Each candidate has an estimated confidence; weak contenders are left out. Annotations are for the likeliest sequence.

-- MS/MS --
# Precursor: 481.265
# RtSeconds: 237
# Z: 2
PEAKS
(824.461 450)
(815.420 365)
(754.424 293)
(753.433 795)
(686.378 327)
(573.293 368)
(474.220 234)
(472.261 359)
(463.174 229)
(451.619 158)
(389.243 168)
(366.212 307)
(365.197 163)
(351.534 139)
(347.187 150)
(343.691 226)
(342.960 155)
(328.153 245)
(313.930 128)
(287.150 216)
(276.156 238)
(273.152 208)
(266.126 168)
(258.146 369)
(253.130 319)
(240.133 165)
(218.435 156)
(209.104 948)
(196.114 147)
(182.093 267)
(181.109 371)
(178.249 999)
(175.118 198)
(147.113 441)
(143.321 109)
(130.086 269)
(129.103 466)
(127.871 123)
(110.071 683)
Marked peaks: 110.071 is imm H, 129.103 is y1-H2O, 130.086 is y1-NH3, 147.113 is y1, 181.109 is a2, 209.104 is b2, 258.146 is y2-H2O, 266.126 is int(HQ), 276.156 is y2, 287.150 is b5++, 328.153 is b3-H2O, 343.691 is b6++, 365.197 is int(HQV), 389.243 is y3, 472.261 is precursor-H2O++, 474.220 is b4, 573.293 is b5, 686.378 is b6, 753.433 is y6, 815.420 is b7, 824.461 is y7
Proposed sequence: HAHQVLEK (prob. 99%)
Mods: none
Elemental formula: C42H68N14O12
Share of listed intensity explained: 65%
Cleavages seen: 6 of 7
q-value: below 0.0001
Neutral mass: 960.515 Da
Residues the ladder does not order: H3-Q4

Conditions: The sample was sourced from Moorella thermoacetica ATCC 39073. The sample: strain: ATCC 39073. For digestion, trypsin was used. The peptide ions were fragmented by HCD; the mass spectrometer was Orbitrap Fusion Lumos.